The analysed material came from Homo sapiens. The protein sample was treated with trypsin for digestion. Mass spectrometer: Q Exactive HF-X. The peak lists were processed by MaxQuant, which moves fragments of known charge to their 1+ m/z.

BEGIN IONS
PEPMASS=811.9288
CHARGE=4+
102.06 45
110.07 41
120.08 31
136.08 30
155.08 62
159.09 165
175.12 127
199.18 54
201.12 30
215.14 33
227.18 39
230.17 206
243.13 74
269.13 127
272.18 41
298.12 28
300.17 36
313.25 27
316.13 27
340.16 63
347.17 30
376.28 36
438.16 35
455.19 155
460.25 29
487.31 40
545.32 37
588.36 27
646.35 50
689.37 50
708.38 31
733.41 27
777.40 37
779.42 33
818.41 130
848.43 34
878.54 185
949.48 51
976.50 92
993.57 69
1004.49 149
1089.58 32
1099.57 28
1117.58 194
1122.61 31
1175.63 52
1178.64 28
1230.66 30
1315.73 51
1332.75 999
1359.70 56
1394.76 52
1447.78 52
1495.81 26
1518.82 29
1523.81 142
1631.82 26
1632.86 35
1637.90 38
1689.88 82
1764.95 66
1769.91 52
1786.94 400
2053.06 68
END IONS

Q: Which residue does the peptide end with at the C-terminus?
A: Arginine, R.

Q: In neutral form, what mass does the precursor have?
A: The m/z less the proton mass (1.00728), all multiplied by 4, is 3243.686 Da.

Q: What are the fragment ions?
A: y1 +R = 175.12, y5 = 878.54, y6 +D = 993.57, y7 +E = 1122.61, y9 +PL = 1332.75, y10 +D = 1447.78, y11 +A = 1518.82, y12 +N = 1632.86, y13 +G = 1689.88, y14 +P = 1786.94, b4 = 689.37, b5 +E = 818.41, b6 +W = 1004.49, b7 +L = 1117.58, b8 +I = 1230.66, b9 +E = 1359.70, y9-17 = 1315.73, y14-17 = 1769.91, b7-18 = 1099.57, a6 = 976.50, a7 = 1089.58, int(PG) = 155.08, int(LI-28) = 199.18, int(IE-28) = 215.14, int(LI) = 227.18, int(IE) = 243.13, int(PGN) = 269.13, int(WL-28) = 272.18, int(EW-18) = 298.12, int(WL) = 300.17, int(EW) = 316.13, int(PGNA) = 340.16, int(PGNAD) = 455.19, int(K[TMT6plex]E) = 487.31, int(TK[TMT6plex]E) = 588.36, imm(E) = 102.06, imm(F) = 120.08, imm(W) = 159.09, tag ion = 230.17

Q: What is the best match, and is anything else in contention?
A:
1. DDTK[TMT6plex]EWLIEVPGNADPLEDQFAK[TMT6plex]R (near certain, 99%)

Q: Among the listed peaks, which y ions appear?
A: y1, y5, y6, y7, y9, y10, y11, y12, y13 and y14.

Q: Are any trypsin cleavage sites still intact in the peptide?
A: Yes; the enzyme missed 2, after K4 and K23.

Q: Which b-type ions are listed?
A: b4, b5, b6, b7, b8 and b9.